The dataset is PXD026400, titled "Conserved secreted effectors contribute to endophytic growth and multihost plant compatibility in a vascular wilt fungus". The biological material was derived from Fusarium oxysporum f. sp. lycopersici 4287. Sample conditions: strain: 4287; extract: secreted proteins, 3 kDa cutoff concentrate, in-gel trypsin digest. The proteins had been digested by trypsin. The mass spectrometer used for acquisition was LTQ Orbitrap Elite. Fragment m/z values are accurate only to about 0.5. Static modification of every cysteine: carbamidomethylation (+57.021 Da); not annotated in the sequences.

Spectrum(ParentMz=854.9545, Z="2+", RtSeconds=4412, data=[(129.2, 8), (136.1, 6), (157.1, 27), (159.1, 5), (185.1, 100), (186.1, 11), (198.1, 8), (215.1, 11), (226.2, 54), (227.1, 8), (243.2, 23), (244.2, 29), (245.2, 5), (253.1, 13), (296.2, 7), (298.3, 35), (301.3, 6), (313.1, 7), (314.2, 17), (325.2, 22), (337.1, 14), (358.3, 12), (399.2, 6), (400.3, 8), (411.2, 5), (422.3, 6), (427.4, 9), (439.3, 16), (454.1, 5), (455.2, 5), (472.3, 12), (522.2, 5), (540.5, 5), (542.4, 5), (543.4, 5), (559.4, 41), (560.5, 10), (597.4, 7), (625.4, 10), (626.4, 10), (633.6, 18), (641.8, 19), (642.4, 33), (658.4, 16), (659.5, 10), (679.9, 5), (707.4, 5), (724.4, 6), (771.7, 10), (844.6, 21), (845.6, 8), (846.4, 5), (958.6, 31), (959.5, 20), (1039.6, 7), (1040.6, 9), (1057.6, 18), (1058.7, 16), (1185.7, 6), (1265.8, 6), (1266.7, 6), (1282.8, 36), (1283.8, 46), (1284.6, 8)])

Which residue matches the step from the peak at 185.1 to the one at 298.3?
For a gap of 113.2, the match is leucine or isoleucine (L/I), with residue mass 113.1.

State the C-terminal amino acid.
Lysine, K.

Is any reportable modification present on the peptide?
No reportable modification.

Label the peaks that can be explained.
ion	m/z
y2 +PK	244.2
y3 +N	358.3
y4 +N	472.3
y5 +S	559.4
y6 +V	658.4
y7 +W	844.6
y8 +N	958.6
y9 +V	1057.6
y10 +Q	1185.7
y11 +P	1282.8
b2 +IA	185.1
b3 +L	298.3
b4 +E	427.4
y1-H2O	129.2
y2-H2O	226.2
y4-NH3	455.2
y5-NH3	542.4
y9-H2O	1039.6
y9-NH3	1040.6
y11-NH3	1265.8
a2	157.1
a4	399.2
immonium W	159.1
y5 13C	560.5
y7 13C	845.6
y8 13C	959.5
y11-NH3 13C	1266.7

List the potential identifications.
1) IALEPQVNWVSNNPK | confident, 99%